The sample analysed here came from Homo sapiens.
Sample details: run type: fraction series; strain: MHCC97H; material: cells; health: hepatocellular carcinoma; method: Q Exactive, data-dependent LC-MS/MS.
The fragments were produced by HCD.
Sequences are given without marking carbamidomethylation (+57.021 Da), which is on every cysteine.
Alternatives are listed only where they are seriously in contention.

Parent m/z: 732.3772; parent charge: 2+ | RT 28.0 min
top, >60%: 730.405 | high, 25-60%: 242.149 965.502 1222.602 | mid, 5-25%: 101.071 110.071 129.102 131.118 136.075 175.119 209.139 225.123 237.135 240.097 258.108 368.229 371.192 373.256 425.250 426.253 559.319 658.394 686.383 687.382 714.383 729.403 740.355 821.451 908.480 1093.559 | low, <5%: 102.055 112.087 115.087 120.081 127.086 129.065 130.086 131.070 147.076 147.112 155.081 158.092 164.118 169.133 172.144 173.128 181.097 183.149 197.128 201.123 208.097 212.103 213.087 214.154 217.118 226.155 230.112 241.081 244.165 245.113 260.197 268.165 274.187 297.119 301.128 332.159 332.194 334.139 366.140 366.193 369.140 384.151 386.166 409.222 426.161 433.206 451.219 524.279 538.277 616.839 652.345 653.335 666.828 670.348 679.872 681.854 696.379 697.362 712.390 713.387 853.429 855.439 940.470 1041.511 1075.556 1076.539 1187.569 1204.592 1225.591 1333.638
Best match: LQEQGSYVGEVVR
Conf.: very high
Lower-ranked matches: nothing close
Elemental formula: C63H102N18O22
Theoretical neutral mass: 1462.7416 Da
Protein: 26S proteasome regulatory subunit 8 (PSMC5, P62195)
Species: Homo sapiens
Observed mass: 1462.740 Da
Stretches of unproven order: L1-Q2, G9-E10
Annotation:
mz,ion
175.119,y1
274.187,y2
373.256,y3
559.319,y5
658.394,y6
821.451,y7
908.480,y8
965.502,y9
1093.559,y10
1222.602,y11
242.149,b2
371.192,b3
158.092,y1-NH3
1075.556,y10-H2O
1076.539,y10-NH3
538.277,y10-H2O^2+
1204.592,y11-H2O
1333.638,y12-NH3
666.828,y12-H2O^2+
225.123,b2-NH3
214.154,a2
386.166,int(QEQ)
101.071,immonium Q
102.055,immonium E
112.087,immonium R-NH3
136.075,immonium Y